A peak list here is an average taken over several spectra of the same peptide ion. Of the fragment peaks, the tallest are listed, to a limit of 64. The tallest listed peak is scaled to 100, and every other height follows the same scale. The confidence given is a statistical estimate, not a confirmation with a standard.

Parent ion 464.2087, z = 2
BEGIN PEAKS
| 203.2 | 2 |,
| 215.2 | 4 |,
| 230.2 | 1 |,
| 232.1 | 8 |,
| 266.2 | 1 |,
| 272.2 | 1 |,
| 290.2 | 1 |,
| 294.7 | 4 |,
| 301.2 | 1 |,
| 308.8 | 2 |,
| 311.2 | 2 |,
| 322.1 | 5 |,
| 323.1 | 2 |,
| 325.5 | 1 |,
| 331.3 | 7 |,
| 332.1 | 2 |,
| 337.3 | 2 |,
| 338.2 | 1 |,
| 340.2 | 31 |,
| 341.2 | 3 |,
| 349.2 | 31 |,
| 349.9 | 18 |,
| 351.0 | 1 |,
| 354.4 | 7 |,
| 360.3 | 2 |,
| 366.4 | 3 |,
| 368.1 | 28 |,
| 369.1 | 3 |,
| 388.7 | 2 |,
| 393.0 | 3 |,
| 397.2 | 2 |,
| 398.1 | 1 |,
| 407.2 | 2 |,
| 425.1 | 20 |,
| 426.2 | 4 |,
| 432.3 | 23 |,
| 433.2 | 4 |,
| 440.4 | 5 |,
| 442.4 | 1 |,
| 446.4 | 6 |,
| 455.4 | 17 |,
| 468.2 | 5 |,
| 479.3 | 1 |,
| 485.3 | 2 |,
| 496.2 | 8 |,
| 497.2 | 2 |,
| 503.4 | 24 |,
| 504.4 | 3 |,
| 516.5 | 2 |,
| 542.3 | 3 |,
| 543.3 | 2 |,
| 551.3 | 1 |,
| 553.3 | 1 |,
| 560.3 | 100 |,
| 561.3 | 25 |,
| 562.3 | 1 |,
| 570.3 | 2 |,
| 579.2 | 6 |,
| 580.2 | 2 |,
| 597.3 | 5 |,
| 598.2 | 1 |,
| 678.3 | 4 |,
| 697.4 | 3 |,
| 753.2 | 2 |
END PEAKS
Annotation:
y2-NH3 215.2
y2 232.1
y3 331.3
a3 340.2
y7^2+ 349.2
b3 368.1
b3 iso1 369.1
a4 397.2
b4 425.1
b4 iso1 426.2
y4 432.3
y4 iso1 433.2
p-H2O^2+ 455.4
a5 468.2
b5 496.2
b5 iso1 497.2
y5 503.4
y5 iso1 504.4
y6-H2O 542.3
y6 560.3
y6 iso1 561.3
b6-H2O 579.2
b6-H2O iso1 580.2
b6 597.3
b6 iso1 598.2
b7-H2O 678.3
y7 697.4
Peptide call: C(pyrocam)SHGATVGR - 99%
Modified residues: cyclised carbamidomethylation on C1 | Bond coverage: 6 of 8 | Protein's organism: Escherichia coli | Residues whose order the peaks leave open: C1-S2, G8-R9

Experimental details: Derived from Escherichia coli. Ions fragmented via HCD. Fragment tolerance: 0.5 m/z.